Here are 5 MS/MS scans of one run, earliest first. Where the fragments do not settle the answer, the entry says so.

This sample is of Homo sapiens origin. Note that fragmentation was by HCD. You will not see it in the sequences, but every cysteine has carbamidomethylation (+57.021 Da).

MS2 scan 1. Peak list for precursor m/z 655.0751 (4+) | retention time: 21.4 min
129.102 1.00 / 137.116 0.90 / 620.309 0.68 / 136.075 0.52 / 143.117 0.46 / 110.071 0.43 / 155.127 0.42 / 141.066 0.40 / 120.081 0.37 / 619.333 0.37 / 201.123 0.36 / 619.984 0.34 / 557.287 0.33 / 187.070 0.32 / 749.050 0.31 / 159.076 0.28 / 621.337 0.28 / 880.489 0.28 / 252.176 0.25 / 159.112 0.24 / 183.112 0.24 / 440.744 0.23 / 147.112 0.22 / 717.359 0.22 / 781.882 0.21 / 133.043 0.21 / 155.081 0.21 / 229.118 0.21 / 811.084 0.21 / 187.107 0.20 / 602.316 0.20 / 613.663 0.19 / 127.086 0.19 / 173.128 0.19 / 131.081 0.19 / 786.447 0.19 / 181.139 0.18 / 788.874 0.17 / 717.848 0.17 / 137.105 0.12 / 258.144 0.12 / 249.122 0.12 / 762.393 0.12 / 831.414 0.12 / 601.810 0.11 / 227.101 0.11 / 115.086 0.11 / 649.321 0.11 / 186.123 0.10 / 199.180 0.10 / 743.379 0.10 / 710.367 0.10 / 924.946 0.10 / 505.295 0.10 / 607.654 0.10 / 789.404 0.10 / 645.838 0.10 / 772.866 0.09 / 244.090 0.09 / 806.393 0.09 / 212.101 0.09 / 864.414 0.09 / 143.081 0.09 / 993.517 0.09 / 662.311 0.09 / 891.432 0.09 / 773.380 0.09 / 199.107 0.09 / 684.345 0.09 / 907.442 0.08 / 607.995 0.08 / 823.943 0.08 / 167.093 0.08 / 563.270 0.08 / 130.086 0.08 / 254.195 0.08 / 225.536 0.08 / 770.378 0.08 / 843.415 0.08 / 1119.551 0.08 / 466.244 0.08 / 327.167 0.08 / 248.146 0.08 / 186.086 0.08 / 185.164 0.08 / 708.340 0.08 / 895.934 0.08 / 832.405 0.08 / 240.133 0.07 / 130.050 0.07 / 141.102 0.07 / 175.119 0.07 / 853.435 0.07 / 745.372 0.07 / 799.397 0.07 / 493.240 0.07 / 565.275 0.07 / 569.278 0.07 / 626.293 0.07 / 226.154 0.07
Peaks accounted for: 147.112 -> y1; 505.295 -> y4; 762.393 -> y6; 891.432 -> y7; 1119.551 -> y9; 717.359 -> y12(2+); 781.882 -> y13(2+); 831.414 -> y14(2+); 895.934 -> y15(2+); 749.050 -> y20(3+); 258.144 -> b2; 557.287 -> b5; 129.102 -> y1-H2O; 130.086 -> y1-NH3; 745.372 -> y6-NH3; 772.866 -> y13-H2O(2+); 240.133 -> b2-H2O
Peptide: KEDIAVNGEVEGKEEVEQETKEK
ID confidence: 90%
Next best: none in contention
Protein match: Neurofilament medium polypeptide (NEFM, P07197)

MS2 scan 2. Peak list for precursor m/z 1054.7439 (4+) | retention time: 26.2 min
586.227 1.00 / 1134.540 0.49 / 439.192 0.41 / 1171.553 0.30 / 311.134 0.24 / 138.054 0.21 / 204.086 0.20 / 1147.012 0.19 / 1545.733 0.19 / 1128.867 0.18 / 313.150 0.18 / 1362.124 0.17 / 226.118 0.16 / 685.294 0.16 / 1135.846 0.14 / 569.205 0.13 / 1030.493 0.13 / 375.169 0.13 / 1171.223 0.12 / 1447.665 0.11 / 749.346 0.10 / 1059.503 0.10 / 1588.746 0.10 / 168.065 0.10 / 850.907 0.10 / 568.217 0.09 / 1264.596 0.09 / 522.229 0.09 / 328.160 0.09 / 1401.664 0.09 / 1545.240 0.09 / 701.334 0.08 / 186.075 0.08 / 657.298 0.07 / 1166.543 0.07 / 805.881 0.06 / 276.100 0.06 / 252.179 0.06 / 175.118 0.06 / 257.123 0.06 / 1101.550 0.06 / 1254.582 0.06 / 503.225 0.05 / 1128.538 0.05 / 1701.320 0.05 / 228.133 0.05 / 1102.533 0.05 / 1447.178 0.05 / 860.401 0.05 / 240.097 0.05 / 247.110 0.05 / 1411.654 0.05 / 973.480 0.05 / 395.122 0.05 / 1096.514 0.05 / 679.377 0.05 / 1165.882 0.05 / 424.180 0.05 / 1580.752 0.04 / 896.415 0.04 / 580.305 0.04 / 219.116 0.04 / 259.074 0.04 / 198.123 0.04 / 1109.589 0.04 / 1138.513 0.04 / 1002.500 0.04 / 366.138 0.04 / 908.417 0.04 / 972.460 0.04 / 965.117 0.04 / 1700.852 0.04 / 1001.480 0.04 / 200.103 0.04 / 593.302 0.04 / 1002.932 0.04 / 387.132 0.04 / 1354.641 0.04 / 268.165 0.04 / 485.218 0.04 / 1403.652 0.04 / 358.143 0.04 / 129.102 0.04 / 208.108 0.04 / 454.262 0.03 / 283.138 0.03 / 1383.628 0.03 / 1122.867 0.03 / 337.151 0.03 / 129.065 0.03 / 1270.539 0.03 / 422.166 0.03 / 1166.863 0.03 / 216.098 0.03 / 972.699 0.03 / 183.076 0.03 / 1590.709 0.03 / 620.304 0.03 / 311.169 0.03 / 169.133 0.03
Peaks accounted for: 175.118 -> y1; 860.401 -> y6; 973.480 -> y7; 1101.550 -> y8; 1264.596 -> y9; 1401.664 -> y10; 701.334 -> y10(2+); 1700.852 -> y13; 850.907 -> y13(2+); 908.417 -> y14(2+); 1147.012 -> y18(2+); 1254.582 -> y20(2+); 1362.124 -> y22(2+); 1411.654 -> y23(2+); 1447.178 -> y24(2+); 965.117 -> y24(3+); 1545.240 -> y26(2+); 1030.493 -> y26(3+); 1588.746 -> y27(2+); 1059.503 -> y27(3+); 1701.320 -> y29(2+); 1134.540 -> y29(3+); 200.103 -> b2; 328.160 -> b3; 1580.752 -> b15; 1383.628 -> y10-H2O; 1138.513 -> y18-NH3(2+); 183.076 -> b2-NH3; 311.134 -> b3-NH3; 439.192 -> b4-NH3; 1002.500 -> b19-NH3(2+); 268.165 -> internal PVA; 313.150 -> internal PQS; 454.262 -> internal PVAVS; 580.305 -> internal PQSPVA; 1545.733 -> y26(2+) 13C
Peptide: QAQQMVQ(deam)PQSPVAVSQSKPGCYDNGKHYQINQQWER
ID confidence: 40%
Next best: QAQQMVQPQSPVAVSQSKPGCYDNGKHYQINQQWER with an M+1 precursor (25%); QAQQ(deam)MVQPQSPVAVSQSKPGCYDNGKHYQINQQWER (15%); QAQQMVQPQ(deam)SPVAVSQSKPGCYDNGKHYQINQQWER (10%)
Protein match: Fibronectin (FN1, P02751)

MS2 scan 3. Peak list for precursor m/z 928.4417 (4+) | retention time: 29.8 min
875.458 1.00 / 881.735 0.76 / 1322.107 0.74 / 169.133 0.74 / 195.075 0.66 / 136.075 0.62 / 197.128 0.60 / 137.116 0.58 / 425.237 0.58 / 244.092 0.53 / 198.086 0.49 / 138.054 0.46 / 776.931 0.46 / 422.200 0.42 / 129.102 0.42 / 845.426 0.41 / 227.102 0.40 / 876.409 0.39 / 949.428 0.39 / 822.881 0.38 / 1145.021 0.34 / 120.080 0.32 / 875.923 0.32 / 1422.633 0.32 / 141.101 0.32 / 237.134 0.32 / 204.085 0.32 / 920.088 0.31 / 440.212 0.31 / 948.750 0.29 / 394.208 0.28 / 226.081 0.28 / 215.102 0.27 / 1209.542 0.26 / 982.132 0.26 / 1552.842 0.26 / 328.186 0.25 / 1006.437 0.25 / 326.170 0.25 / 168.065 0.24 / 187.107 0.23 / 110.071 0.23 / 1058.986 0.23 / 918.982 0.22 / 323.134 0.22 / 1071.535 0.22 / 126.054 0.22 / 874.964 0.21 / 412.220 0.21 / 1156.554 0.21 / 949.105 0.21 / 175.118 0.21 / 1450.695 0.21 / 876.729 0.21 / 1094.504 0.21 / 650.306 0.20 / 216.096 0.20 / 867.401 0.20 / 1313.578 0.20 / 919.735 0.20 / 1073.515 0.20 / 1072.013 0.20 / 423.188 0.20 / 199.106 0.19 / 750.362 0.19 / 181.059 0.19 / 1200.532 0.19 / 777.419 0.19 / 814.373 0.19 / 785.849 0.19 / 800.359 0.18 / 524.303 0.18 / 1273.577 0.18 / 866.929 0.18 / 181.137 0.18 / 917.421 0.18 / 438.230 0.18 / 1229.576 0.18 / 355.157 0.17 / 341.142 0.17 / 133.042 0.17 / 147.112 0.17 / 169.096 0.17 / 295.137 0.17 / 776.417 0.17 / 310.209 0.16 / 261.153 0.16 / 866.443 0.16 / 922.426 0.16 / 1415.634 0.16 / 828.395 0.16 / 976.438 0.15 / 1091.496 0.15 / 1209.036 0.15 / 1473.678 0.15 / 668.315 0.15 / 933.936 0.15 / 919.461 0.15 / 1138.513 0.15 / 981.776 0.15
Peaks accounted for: 147.112 -> y1; 261.153 -> y2; 1473.678 -> y13; 1058.986 -> y19(2+); 1094.504 -> y20(2+); 1145.021 -> y21(2+); 1209.036 -> y22(2+); 1273.577 -> y23(2+); 1322.107 -> y24(2+); 881.735 -> y24(3+); 919.735 -> y25(3+); 1422.633 -> y26(2+); 948.750 -> y26(3+); 981.776 -> y27(3+); 244.092 -> b2; 341.142 -> b3; 440.212 -> b4; 668.315 -> b6; 866.443 -> b8; 129.102 -> y1-H2O; 785.849 -> y14-H2O(2+); 814.373 -> y15-H2O(2+); 1200.532 -> y22-NH3(2+); 1313.578 -> y24-NH3(2+); 226.081 -> b2-H2O; 323.134 -> b3-H2O; 422.200 -> b4-H2O; 423.188 -> b4-NH3; 650.306 -> b6-H2O; 750.362 -> b7-NH3; 1138.513 -> b22-H2O(2+); 216.096 -> a2; 310.209 -> internal PVL; 328.186 -> internal VLD; 355.157 -> internal PEQ; 425.237 -> internal PVLD; 524.303 -> internal PVLDV; 110.071 -> immonium H; 120.080 -> immonium F; 1209.542 -> y22(2+) 13C
Peptide: ENPVLDVVSNPEQTAGEERGDGNSGFNEHLKENK with an M+1 precursor
ID confidence: 90%
Next best: none in contention
Protein match: TP53-binding protein 1 (TP53BP1, Q12888)

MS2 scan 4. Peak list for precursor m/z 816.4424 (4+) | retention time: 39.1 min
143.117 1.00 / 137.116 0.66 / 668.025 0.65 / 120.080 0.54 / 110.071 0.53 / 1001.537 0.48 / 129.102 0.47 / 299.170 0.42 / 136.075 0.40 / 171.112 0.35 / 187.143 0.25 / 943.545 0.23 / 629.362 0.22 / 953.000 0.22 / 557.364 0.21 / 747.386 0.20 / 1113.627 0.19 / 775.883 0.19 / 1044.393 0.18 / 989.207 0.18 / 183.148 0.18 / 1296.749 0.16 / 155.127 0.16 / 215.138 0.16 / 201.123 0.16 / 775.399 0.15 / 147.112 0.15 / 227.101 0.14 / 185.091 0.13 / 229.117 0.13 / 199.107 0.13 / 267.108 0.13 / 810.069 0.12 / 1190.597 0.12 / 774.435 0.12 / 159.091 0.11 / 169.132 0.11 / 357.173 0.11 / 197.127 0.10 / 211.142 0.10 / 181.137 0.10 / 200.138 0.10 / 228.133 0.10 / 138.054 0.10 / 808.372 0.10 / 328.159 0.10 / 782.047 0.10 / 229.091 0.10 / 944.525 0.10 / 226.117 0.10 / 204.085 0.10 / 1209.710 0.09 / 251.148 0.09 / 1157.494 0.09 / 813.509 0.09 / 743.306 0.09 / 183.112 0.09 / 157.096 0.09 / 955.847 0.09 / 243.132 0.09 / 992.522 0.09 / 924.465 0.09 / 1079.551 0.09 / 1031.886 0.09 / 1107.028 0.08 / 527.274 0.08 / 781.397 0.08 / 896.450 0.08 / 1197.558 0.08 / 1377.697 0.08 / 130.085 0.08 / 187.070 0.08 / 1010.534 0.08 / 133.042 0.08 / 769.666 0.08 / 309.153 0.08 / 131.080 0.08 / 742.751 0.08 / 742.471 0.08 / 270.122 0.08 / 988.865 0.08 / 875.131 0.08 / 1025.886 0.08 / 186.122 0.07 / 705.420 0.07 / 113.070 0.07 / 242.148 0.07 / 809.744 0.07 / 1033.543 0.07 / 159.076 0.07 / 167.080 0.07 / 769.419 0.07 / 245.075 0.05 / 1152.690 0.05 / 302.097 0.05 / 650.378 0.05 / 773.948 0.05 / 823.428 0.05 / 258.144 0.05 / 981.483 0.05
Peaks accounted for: 147.112 -> y1; 557.364 -> y5; 742.471 -> y7; 813.509 -> y8; 1152.690 -> y11; 1209.710 -> y12; 1296.749 -> y13; 705.420 -> y14(2+); 773.948 -> y15(2+); 943.545 -> y18(2+); 629.362 -> y18(3+); 1113.627 -> y21(2+); 742.751 -> y21(3+); 875.131 -> y24(3+); 955.847 -> y26(3+); 988.865 -> y27(3+); 171.112 -> b2; 299.170 -> b3; 527.274 -> b5; 1377.697 -> b12; 129.102 -> y1-H2O; 130.085 -> y1-NH3; 992.522 -> y19-NH3(2+); 143.117 -> a2; 258.144 -> internal LSG; 357.173 -> internal QVE; 110.071 -> immonium H; 120.080 -> immonium F; 136.075 -> immonium Y; 989.207 -> y27(3+) 13C
Peptide: GIQVEIYSFPKDPEIHLSGPLEAGKPITVK
ID confidence: 90%
Next best: none in contention
Protein match: Vascular cell adhesion protein 1 (VCAM1, P19320)

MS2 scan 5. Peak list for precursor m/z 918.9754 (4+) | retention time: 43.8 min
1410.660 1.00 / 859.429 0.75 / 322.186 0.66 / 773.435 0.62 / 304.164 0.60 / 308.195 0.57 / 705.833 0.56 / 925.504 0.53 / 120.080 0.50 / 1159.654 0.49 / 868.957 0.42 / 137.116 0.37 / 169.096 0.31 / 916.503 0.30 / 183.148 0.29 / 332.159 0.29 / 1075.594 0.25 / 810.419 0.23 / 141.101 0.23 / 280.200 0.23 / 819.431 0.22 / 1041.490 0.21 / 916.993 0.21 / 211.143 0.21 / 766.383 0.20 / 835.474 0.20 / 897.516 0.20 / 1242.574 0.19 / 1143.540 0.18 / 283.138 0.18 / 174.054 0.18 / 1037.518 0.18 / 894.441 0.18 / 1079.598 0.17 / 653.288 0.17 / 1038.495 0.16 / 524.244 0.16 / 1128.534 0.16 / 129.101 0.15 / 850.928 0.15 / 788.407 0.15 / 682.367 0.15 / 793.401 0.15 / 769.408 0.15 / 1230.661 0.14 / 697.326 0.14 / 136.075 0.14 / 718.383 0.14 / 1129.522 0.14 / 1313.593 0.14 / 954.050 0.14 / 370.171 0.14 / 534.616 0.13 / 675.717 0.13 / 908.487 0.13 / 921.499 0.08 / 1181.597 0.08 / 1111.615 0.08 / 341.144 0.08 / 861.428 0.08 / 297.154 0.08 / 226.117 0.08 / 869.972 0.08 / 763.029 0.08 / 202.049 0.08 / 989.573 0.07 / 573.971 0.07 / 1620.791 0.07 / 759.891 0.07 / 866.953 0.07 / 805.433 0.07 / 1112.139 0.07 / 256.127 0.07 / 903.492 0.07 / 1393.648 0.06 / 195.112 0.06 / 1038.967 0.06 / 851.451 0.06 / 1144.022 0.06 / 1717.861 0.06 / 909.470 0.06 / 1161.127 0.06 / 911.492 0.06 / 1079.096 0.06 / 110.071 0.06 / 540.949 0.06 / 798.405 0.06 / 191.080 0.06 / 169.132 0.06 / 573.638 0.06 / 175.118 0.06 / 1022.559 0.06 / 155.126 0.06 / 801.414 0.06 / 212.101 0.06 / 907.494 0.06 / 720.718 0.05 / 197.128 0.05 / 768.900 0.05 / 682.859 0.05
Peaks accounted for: 175.118 -> y1; 322.186 -> y2; 524.244 -> y4; 653.288 -> y5; 766.383 -> y6; 894.441 -> y7; 1041.490 -> y8; 1128.534 -> y9; 1242.574 -> y10; 1313.593 -> y11; 1410.660 -> y12; 705.833 -> y12(2+); 1620.791 -> y14; 1717.861 -> y15; 859.429 -> y15(2+); 925.504 -> y25(3+); 1393.648 -> y12-NH3; 697.326 -> y12-NH3(2+); 850.928 -> y15-NH3(2+); 283.138 -> internal PAN; 297.154 -> internal PAQ; 308.195 -> internal LPP; 370.171 -> internal PANS; 120.080 -> immonium F
Peptide: (ac)-M(ox)PIEIEQKPAQFATTVLPPIPANSFQLESDFR
ID confidence: 90%
Next best: none in contention
Protein match: RNA polymerase II-associated protein 3 (RPAP3, Q9H6T3)